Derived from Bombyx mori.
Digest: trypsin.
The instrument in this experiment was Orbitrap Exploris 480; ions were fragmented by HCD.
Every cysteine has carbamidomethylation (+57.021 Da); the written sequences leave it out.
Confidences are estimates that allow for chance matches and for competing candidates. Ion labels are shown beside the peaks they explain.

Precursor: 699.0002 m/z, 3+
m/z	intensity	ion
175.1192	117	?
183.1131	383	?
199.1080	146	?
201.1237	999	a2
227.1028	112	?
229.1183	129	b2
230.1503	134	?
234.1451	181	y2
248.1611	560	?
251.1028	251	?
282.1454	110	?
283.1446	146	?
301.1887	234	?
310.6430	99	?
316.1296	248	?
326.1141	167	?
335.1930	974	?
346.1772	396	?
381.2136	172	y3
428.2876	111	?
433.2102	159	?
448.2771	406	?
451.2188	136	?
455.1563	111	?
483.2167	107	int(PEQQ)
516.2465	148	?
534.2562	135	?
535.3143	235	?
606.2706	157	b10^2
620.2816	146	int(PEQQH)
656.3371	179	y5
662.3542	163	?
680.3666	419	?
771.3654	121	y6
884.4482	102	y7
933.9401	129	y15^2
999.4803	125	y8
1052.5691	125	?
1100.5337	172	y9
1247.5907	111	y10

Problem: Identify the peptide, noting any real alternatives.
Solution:
#1 EVPEQQHFTDLDFQFSK (99%)

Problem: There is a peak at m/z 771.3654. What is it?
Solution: m/z 771.3654 = y6; the last 6 residues (DFQFSK), charge 1+.

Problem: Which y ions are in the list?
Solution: y2, y3, y5, y6, y7, y8, y9, y10 and y15.

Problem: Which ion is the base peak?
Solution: mz=201.1237; ion=a2; description=the first 2 residues (EV), charge 1+, minus CO